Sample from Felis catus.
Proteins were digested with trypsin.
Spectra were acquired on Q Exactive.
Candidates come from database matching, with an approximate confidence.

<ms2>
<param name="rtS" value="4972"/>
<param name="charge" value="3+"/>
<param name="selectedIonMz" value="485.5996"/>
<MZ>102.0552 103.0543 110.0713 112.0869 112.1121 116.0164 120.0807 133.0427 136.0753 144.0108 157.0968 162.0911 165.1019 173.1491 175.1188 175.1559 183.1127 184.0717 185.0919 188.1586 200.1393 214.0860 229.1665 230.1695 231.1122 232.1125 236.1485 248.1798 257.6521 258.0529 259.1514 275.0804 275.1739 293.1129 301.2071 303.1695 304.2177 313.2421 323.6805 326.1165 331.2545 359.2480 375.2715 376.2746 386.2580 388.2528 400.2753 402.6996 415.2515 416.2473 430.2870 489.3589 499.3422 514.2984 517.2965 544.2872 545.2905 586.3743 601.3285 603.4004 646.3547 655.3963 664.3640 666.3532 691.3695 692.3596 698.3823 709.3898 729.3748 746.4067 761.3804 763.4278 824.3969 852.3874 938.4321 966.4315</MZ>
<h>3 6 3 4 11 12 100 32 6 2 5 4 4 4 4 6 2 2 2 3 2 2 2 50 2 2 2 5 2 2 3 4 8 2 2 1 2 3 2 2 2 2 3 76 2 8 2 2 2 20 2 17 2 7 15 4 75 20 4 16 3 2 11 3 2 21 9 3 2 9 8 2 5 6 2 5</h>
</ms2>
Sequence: [+229.1629]-WEFC[+57.0215]NLK[+229.1629] (firm)
Modified residues: a TMT 6/10/11-plex tag on the N-terminus, carbamidomethylation on C4 and a TMT 6/10/11-plex tag on K7 | Formula: C62[13C]8H105N13[15N]2O16S | Calculated mass: 1453.7794 Da | Intensity explained: 72% | Cleavages seen: 6 of 6 | Observed mass: 1453.777 Da | Order not fixed by the main ion series: none
Annotation: 376.2746 = y1, 489.3589 = y2, 603.4004 = y3, 763.4278 = y4, 416.2473 = b1, 545.2905 = b2, 692.3596 = b3, 852.3874 = b4, 966.4315 = b5, 359.2480 = y1-NH3, 586.3743 = y3-NH3, 746.4067 = y4-NH3, 388.2528 = a1, 517.2965 = a2, 664.3640 = a3, 824.3969 = a4, 938.4321 = a5, 275.0804 = internal-C[+57.0215]N, 102.0552 = E immonium, 120.0807 = F immonium, 133.0427 = C(cam) immonium, 230.1695 = tag ion